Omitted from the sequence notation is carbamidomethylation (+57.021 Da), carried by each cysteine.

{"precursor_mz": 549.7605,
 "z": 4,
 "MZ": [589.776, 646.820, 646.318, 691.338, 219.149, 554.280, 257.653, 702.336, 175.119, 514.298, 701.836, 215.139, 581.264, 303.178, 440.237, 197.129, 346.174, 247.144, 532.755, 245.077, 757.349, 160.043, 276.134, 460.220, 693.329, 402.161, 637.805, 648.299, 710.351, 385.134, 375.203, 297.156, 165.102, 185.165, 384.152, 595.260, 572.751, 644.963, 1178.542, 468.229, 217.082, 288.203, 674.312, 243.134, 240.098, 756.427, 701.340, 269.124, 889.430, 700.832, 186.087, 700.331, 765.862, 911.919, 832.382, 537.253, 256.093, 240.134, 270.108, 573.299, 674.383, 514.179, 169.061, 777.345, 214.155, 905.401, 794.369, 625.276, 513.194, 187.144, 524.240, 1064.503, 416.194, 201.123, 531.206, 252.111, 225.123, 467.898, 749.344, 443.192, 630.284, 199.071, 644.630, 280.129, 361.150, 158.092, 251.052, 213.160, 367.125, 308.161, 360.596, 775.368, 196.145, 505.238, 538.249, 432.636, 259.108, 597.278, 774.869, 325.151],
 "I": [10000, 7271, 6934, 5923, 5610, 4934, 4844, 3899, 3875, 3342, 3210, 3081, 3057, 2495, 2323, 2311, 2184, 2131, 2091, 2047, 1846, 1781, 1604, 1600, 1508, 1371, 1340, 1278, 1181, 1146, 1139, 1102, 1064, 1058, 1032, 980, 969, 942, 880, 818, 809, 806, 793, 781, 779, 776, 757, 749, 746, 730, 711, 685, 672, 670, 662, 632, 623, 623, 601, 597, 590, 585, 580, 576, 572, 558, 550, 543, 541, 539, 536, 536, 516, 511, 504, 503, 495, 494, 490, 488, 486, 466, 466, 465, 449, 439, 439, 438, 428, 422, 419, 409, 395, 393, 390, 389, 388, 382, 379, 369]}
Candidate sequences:
  VFQGTDEQLND(-h2o)LYHNHQR (confidence 0.85)
Calculated monoisotopic mass: 2195.0144 Da; Error: -0.7 ppm; Taxon: Homo sapiens; Stretches of unproven order: V1-F2, G4-T5, D11-Y13
Assigned peaks: 158.092 -> y1-NH3, 175.119 -> y1, 186.087 -> internal QG, 199.071 -> internal TD-H2O, 217.082 -> internal TD, 219.149 -> a2, 245.077 -> internal DE, 247.144 -> b2, 252.111 -> internal HN, 276.134 -> internal FQ, 303.178 -> y2, 325.151 -> internal LND(-h2o), 346.174 -> y5++, 375.203 -> b3, 402.161 -> internal QGTD, 440.237 -> y3, 524.240 -> y8-NH3++, 532.755 -> y8++, 537.253 -> y4-NH3, 554.280 -> y4, 581.264 -> y9-NH3++, 589.776 -> y9++, 630.284 -> b6-H2O, 637.805 -> y10-NH3++, 646.318 -> y10++, 646.820 -> y10++ M+1, 648.299 -> b6, 674.312 -> y5-NH3, 691.338 -> y5, 701.340 -> y11-H2O++, 701.836 -> y11-NH3++, 702.336 -> y11-NH3++ M+1, 710.351 -> y11++, 749.344 -> a7, 765.862 -> y12-H2O++, 774.869 -> y12++, 775.368 -> y12++ M+1, 777.345 -> b7, 832.382 -> y13++, 905.401 -> b8, 1064.503 -> y8, 1178.542 -> y9

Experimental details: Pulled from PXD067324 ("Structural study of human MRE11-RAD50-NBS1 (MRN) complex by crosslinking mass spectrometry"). The sample was prepared from Homo sapiens. Crosslinking mass spectrometry of purified recombinant human MRE11-RAD50-NBS1 (MRN) complex bound to DNA in the presence of ATM, to support cryo-EM structural models of DNA end sensing. One crosslinked gel sample was injected twice with two stepped collision energy settings. Conditions of this sample: material: purified recombinant MRN complex with ATM and DNA; strain: Expi293F (expression host); treatment: BS3 crosslinking with 80 bp dsDNA, ATP and ATM; extract: in-gel trypsin digest. The proteins underwent trypsin digestion. The mass spectrometer was Orbitrap Exploris 480. These are deconvoluted peaks, so an ion of higher charge, the precursor included, can appear at its 1+ m/z.